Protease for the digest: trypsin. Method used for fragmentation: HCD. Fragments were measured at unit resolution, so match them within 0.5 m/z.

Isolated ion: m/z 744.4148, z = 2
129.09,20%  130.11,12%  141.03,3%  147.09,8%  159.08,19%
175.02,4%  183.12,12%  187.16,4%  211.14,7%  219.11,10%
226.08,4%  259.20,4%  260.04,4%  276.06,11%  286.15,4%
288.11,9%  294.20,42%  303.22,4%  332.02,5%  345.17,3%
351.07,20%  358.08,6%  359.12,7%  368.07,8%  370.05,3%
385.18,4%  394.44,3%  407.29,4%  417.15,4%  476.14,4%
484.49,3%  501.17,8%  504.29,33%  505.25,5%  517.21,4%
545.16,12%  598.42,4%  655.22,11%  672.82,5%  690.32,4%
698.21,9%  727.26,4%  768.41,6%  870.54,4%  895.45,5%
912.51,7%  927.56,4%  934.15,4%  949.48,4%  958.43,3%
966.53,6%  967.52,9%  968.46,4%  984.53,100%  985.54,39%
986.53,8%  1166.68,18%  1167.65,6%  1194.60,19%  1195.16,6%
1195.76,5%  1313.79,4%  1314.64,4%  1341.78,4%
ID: REALQGITDPLFK (99%)
Modifications: none | Chemical formula: C67H110N18O20 | Share of listed intensity explained: 56% | Bonds covered: 8 of 12 | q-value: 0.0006 | Termini: one end was not made by the enzyme
Fragment ions: a1 or y1-H2O (129.09), y1 (147.09), y2-H2O (276.06), b2 (286.15), y2 (294.20), y3 (407.29), y4 (504.29), y4 M+1 (505.25), b5 (598.42), b6 (655.22), b7 (768.41), b9-H2O (966.53), b9-NH3 (967.52), b9-NH3 M+1 (968.46), b9 (984.53), b9 M+1 (985.54), a11 (1166.68), b11 (1194.60), b12 (1341.78)